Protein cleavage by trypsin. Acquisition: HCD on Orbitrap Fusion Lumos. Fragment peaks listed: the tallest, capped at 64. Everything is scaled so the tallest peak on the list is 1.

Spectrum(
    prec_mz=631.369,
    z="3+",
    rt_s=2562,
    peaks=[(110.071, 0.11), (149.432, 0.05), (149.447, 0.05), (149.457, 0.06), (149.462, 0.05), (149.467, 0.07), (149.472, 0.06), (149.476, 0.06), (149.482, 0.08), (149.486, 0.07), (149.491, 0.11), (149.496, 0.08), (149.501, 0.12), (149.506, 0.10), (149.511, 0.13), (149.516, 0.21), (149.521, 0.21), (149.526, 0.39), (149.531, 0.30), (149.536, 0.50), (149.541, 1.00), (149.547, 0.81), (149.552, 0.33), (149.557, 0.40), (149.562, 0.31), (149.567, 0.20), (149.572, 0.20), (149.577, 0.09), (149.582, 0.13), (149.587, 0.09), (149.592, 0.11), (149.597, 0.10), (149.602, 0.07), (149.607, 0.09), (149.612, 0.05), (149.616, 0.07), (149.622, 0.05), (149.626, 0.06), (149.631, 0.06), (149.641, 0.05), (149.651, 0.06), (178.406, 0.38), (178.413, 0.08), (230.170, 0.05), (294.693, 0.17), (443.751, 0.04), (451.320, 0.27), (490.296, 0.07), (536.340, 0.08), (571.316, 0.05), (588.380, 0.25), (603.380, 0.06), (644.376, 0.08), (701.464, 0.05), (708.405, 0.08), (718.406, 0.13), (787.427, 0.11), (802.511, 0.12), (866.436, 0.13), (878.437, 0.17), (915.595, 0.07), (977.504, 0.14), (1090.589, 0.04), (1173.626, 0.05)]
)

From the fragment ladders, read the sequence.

From precursor m/z 631.369 and charge 3+, the neutral mass comes to 1891.085 Da.

y series, C-terminal end first, starting from the mass of water plus a proton (19.018):
y1 451.320: +432.302 = K(+304.21)
y2 588.380: +137.060 = H
y3 701.464: +113.084 = L/I
y4 802.511: +101.047 = T
y5 915.595: +113.084 = L/I
Taking the last y ion from MH+ leaves 976.50 = a stretch that the mass alone does not identify

Series: b; read from: N-terminus; start: a proton (1.007):
b2 490.296: +489.289 = a gap (could be A + N, or G + Q, after taking off the terminal +304.21, in either order)
b3 603.380: +113.084 = L/I
b4 718.406: +115.026 = D
b5 878.437: +160.031 = C(+57.02)
b6 977.504: +99.067 = V
b7 1090.589: +113.085 = L/I

These singly charged ions give only part of the sequence: [489.289]LDC(cam)VLTLHK(tmtpro). Read L as L or I.

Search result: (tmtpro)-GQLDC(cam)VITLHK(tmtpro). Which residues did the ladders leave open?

489.289 = (tmtpro)-GQ (calculated 489.287)
The whole peptide comes to 1891.085 Da, against 1891.085 measured.

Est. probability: 0.99
Assignments: y(1)+ at 451.320 | y(2)+ at 588.380 | y(2)++ at 294.693 | b(5)+ at 878.437 | b(6)+ at 977.504 | b(4)+ at 718.406 | y(4)+ at 802.511 | immonium H at 110.071 | b(2)+ at 490.296 | y(5)+ at 915.595 | b(3)+ at 603.380 | y(3)+ at 701.464 | b(8)-H2O+ at 1173.626 | b(7)+ at 1090.589